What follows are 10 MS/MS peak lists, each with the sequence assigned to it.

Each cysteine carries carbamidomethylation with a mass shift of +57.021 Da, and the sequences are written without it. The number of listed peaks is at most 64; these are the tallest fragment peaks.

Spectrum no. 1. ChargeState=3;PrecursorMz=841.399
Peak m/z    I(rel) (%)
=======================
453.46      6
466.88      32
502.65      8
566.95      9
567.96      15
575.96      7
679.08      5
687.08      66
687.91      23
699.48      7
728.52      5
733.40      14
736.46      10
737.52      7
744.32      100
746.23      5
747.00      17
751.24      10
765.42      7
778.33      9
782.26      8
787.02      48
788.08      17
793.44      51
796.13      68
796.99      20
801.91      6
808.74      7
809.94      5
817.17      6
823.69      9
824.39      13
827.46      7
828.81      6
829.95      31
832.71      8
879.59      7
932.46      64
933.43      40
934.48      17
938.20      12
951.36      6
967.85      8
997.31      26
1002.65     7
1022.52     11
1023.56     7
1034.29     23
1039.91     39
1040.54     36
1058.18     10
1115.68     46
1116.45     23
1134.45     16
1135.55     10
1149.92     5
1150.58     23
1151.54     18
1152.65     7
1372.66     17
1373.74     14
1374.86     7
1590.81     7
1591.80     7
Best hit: LHEEQGAGTVQPEDVPVEAQCTK, strong
Calculated mass: 2521.1755 Da
Bond coverage: 7 of 22
Species: Magallana gigas
Residues whose order the peaks leave open: L1-A7, G8-V10, P12-D14, P16-V17, E18-Q20, C21-K23
Fragment matches: 736.46 y6 | 932.46 y8 +PV | 466.88 y8^2+ | 1372.66 y12 | 687.08 y12^2+ | 751.24 y13^2+ +Q | 879.59 y16^2+ +GTV | 765.42 b7 | 1022.52 b10 +GTV | 1150.58 b11 +Q | 575.96 b11^2+ | 746.23 b14^2+ +PED | 1590.81 b15 +V | 796.13 b15^2+ | 1058.18 b20^2+ | 566.95 b11-H2O^2+ | 787.02 b15-H2O^2+ | 933.43 y8 13C | 1023.56 b10 13C | 1151.54 b11 13C | 1373.74 y12 13C | 1591.80 b15 13C

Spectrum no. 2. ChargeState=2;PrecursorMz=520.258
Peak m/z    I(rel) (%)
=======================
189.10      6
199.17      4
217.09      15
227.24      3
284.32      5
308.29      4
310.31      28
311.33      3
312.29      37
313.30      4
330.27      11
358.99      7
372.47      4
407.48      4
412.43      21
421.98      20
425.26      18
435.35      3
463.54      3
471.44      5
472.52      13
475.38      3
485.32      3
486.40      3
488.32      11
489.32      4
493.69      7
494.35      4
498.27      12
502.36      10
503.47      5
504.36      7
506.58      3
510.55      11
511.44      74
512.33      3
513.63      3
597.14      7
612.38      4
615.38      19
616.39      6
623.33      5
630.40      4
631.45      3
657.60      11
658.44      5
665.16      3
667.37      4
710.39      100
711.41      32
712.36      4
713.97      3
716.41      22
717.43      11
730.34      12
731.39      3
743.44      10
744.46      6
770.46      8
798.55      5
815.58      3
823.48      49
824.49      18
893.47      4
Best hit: DTLWVDYK, very strong
Calculated mass: 1038.5022 Da
Bond coverage: 5 of 7
Residues whose order the peaks leave open: D1-T2, W4-V5
Fragment matches: 310.31 y2 +YK | 425.26 y3 +D | 710.39 y5 +WV | 823.48 y6 +L | 412.43 y6^2+ | 217.09 b2 +DT | 330.27 b3 +L | 615.38 b5 +WV | 730.34 b6 +D | 893.47 b7 +Y | 199.17 b2-H2O | 312.29 b3-H2O | 498.27 b4-H2O | 189.10 a2 | 488.32 a4 | 511.44 prec-H2O^2+ | 616.39 b5 13C | 711.41 y5 13C | 731.39 b6 13C | 824.49 y6 13C

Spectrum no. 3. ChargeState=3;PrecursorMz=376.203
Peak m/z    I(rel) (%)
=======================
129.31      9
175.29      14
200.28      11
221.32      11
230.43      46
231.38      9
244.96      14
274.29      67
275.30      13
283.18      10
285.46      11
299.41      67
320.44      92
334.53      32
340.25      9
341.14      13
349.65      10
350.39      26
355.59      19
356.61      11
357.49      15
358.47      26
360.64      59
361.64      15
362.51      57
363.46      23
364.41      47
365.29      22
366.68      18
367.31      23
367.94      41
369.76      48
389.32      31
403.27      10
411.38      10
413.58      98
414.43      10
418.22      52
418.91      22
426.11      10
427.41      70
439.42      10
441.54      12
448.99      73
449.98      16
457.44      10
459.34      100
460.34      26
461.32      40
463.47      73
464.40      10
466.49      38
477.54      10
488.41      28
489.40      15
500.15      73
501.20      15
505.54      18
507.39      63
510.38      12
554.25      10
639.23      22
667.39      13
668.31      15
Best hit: ICEPPAPSKK, very strong
Calculated mass: 1125.5852 Da
Bond coverage: 7 of 9
Residues whose order the peaks leave open: S8-K10
Fragment matches: 362.51 y3 +SKK | 459.34 y4 +P | 230.43 y4^2+ | 507.39 y9^2+ | 274.29 b2 +IC | 403.27 b3 +E | 500.15 b4 +P | 299.41 b5^2+ +P | 668.31 b6 +A | 460.34 y4 13C | 501.20 b4 13C

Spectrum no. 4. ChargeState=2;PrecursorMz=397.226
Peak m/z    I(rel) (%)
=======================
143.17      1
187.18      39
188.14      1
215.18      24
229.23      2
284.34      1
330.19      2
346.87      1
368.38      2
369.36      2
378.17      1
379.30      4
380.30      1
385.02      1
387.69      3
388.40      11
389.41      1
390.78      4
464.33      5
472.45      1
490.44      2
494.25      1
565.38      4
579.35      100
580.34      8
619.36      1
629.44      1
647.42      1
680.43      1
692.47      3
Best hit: TLDGFIK, very strong
Calculated mass: 792.4382 Da
Bond coverage: 4 of 6
Residues whose order the peaks leave open: G4-I6
Fragment matches: 464.33 y4 | 579.35 y5 +D | 692.47 y6 +L | 215.18 b2 +TL | 330.19 b3 +D | 647.42 b6 +GFI | 369.36 b4-H2O | 187.18 a2 | 388.40 prec-H2O^2+ | 580.34 y5 13C

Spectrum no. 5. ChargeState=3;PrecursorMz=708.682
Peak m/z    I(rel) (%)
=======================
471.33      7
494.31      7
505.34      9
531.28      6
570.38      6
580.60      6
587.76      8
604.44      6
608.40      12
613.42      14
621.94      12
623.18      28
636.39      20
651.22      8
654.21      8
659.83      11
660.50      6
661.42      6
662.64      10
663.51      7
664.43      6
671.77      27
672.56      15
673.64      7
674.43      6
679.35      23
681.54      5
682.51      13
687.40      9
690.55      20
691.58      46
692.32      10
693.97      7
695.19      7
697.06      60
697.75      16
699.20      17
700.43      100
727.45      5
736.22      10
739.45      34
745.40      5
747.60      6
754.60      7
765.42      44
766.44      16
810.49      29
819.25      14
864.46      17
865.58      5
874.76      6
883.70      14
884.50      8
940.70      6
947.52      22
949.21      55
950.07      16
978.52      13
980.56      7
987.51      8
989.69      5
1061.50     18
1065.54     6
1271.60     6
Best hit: QVMEEKLNSSNVEMGTVTK, very strong
Calculated mass: 2123.0239 Da
Bond coverage: 11 of 18
Residues whose order the peaks leave open: Q1-V2, L7-S9, G15-K19
Fragment matches: 505.34 y5 | 636.39 y6 +M | 765.42 y7 +E | 864.46 y8 +V | 978.52 y9 +N | 1065.54 y10 +S | 690.55 y13^2+ +LNS | 754.60 y14^2+ +K | 819.25 y15^2+ +E | 883.70 y16^2+ +E | 949.21 y17^2+ +M | 727.45 b6-H2O | 621.94 b11-H2O^2+ | 766.44 y7 13C | 865.58 y8 13C

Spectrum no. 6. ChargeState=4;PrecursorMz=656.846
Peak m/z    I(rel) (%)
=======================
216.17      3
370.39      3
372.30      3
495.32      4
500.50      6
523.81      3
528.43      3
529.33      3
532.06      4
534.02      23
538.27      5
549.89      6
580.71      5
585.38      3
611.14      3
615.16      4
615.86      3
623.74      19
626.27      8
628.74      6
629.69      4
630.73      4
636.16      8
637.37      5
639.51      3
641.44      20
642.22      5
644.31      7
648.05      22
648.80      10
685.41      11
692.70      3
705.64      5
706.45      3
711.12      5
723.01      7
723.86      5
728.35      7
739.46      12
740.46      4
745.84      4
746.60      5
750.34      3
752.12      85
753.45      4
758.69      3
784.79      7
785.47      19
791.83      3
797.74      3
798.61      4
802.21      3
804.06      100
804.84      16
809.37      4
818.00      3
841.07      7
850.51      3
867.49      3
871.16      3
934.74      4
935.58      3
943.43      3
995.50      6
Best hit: NTGVSLSNVHLIGHSLGAQIMGYAGK, very strong
Calculated mass: 2623.3541 Da
Bond coverage: 9 of 25
Residues whose order the peaks leave open: N1-T2, G3-V4, S5-L6, S7-L11, I12-L16, G17-A18, G22-K26
Fragment matches: 495.32 y5 | 626.27 y6 +M | 739.46 y7 +I | 867.49 y8 +Q | 995.50 y10 +GA | 752.12 y15^2+ | 685.41 y20^3+ | 804.06 y24^3+ | 216.17 b2 +NT | 372.30 b4 +GV | 641.44 b7-H2O | 740.46 y7 13C

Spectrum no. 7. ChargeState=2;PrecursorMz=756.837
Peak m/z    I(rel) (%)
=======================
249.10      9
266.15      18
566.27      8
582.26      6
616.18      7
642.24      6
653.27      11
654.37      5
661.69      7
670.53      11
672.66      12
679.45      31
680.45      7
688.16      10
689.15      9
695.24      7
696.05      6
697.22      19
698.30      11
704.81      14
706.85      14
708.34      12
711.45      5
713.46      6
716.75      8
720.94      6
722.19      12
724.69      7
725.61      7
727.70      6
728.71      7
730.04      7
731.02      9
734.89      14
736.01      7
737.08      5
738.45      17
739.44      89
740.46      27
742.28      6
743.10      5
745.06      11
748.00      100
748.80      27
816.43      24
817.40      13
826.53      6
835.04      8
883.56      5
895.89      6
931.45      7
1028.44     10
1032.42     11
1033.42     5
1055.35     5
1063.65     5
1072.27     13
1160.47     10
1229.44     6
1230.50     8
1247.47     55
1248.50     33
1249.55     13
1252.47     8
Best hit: HQSQTDYSTGFGGK, very strong
Calculated mass: 1511.6641 Da
Bond coverage: 8 of 13
Residues whose order the peaks leave open: H1-Q2, T9-F11, G12-K14
Fragment matches: 566.27 y6 | 653.27 y7 +S | 816.43 y8 +Y | 931.45 y9 +D | 1032.42 y10 +T | 1160.47 y11 +Q | 1247.47 y12 +S | 266.15 b2 +HQ | 582.26 b5 +SQT | 697.22 b6 +D | 1252.47 b11 | 1229.44 y12-H2O | 1230.50 y12-NH3 | 679.45 y13-H2O^2+ | 249.10 b2-NH3 | 748.00 prec-H2O^2+ | 654.37 y7 13C | 698.30 b6 13C | 817.40 y8 13C | 1033.42 y10 13C | 1248.50 y12 13C

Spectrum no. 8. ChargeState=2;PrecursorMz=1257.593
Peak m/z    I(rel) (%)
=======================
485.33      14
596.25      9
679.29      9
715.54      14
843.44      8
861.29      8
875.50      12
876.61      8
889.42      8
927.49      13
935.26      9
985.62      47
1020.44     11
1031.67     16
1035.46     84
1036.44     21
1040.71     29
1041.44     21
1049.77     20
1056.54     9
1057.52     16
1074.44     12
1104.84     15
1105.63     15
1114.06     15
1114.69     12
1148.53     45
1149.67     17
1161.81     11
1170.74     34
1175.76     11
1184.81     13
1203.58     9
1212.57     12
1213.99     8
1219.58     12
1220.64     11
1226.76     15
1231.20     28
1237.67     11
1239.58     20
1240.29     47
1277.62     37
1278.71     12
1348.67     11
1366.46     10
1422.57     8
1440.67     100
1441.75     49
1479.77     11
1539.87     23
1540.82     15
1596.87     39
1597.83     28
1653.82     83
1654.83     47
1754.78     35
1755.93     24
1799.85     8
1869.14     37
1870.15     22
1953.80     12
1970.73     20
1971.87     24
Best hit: SSLEQTNTGGVYEICCTEKPLK, very strong
Calculated mass: 2513.1778 Da
Bond coverage: 16 of 21
Residues whose order the peaks leave open: T6-N7, T17-E18, K19-K22
Fragment matches: 485.33 y4 | 715.54 y6 +TE | 875.50 y7 +C | 1035.46 y8 +C | 1148.53 y9 +I | 1277.62 y10 +E | 1440.67 y11 +Y | 1539.87 y12 +V | 1596.87 y13 +G | 1653.82 y14 +G | 1754.78 y15 +T | 985.62 y17^2+ +TN | 1049.77 y18^2+ +Q | 1114.06 y19^2+ +E | 1170.74 y20^2+ +L | 1213.99 y21^2+ +S | 861.29 b8 | 1074.44 b11 +GGV | 1237.67 b12 +Y | 1366.46 b13 +E | 1479.77 b14 +I | 1799.85 b16 +CC | 843.44 b8-H2O | 1056.54 b11-H2O | 1057.52 b11-NH3 | 1219.58 b12-H2O | 1348.67 b13-H2O | 876.61 y7 13C | 1036.44 y8 13C | 1149.67 y9 13C | 1220.64 b12-H2O 13C | 1278.71 y10 13C | 1441.75 y11 13C | 1540.82 y12 13C | 1597.83 y13 13C | 1654.83 y14 13C | 1755.93 y15 13C

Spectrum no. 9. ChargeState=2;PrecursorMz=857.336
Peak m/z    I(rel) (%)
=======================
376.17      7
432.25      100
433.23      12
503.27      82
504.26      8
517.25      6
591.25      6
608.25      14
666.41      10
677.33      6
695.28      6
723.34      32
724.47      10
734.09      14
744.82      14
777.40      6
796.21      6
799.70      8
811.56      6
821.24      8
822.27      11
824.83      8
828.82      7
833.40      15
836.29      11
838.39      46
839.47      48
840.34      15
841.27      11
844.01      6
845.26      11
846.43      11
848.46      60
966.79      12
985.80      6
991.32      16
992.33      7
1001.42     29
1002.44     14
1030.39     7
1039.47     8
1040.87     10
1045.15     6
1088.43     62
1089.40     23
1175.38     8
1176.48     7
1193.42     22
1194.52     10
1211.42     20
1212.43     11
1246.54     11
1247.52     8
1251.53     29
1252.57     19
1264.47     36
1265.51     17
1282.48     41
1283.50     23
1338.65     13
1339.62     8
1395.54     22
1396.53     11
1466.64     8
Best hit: CSAGSYSYDGYAPCR, very strong
Calculated mass: 1712.6559 Da
Bond coverage: 12 of 14
Residues whose order the peaks leave open: P13-R15
Fragment matches: 432.25 y3 +PCR | 503.27 y4 +A | 666.41 y5 +Y | 723.34 y6 +G | 838.39 y7 +D | 1001.42 y8 +Y | 1088.43 y9 +S | 1251.53 y10 +Y | 1338.65 y11 +S | 1395.54 y12 +G | 1466.64 y13 +A | 734.09 y13^2+ | 777.40 y14^2+ +S | 376.17 b4 | 991.32 b9 | 1211.42 b11 +GY | 1282.48 b12 +A | 608.25 b6-H2O | 695.28 b7-H2O | 1030.39 b10-H2O | 1193.42 b11-H2O | 1264.47 b12-H2O | 848.46 prec-H2O^2+ | 433.23 y3 13C | 504.26 y4 13C | 724.47 y6 13C | 992.33 b9 13C | 1002.44 y8 13C | 1089.40 y9 13C | 1194.52 b11-H2O 13C | 1212.43 b11 13C | 1252.57 y10 13C | 1265.51 b12-H2O 13C | 1283.50 b12 13C | 1339.62 y11 13C | 1396.53 y12 13C

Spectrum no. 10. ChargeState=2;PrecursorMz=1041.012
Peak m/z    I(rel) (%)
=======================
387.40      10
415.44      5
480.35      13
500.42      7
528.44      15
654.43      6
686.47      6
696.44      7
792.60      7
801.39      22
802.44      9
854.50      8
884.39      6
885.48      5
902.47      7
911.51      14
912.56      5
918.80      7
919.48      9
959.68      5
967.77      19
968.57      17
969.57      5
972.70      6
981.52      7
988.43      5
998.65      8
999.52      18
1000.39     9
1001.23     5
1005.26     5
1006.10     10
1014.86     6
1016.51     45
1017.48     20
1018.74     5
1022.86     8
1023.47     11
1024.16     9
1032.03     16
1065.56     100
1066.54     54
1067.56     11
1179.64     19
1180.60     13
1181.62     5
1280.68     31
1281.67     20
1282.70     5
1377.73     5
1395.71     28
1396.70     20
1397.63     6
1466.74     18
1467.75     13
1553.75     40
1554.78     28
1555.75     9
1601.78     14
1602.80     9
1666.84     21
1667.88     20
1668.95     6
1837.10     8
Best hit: FPGIISADTNPGGGTTDYAVK, very strong
Calculated mass: 2080.0113 Da
Bond coverage: 14 of 20
Residues whose order the peaks leave open: G3-I4, G14-T15, T16-D17, Y18-K21
Fragment matches: 480.35 y4 | 696.44 y6 +TD | 854.50 y8 +GT | 911.51 y9 +G | 968.57 y10 +G | 1065.56 y11 +P | 1179.64 y12 +N | 1280.68 y13 +T | 1395.71 y14 +D | 1466.74 y15 +A | 1553.75 y16 +S | 1666.84 y17 +I | 1837.10 y19 +GI | 967.77 y20^2+ +P | 415.44 b4 | 528.44 b5 +I | 686.47 b7 +SA | 801.39 b8 +D | 902.47 b9 +T | 1016.51 b10 +N | 1601.78 b17 | 1377.73 y14-H2O | 884.39 b9-H2O | 998.65 b10-H2O | 999.52 b10-NH3 | 387.40 a4 | 500.42 a5 | 1032.03 prec-H2O^2+ | 802.44 b8 13C | 912.56 y9 13C | 969.57 y10 13C | 1000.39 b10-NH3 13C | 1017.48 b10 13C | 1066.54 y11 13C | 1180.60 y12 13C | 1281.67 y13 13C | 1396.70 y14 13C | 1467.75 y15 13C | 1554.78 y16 13C | 1602.80 b17 13C | 1667.88 y17 13C

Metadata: Organism of origin: Magallana gigas. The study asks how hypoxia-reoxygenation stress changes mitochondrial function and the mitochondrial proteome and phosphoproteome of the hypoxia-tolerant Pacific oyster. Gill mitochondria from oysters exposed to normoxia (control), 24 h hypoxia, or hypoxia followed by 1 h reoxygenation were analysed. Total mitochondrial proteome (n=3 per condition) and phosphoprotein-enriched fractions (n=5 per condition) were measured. Peptides were generated by digestion with trypsin. Fragment tolerance: 0.5 m/z.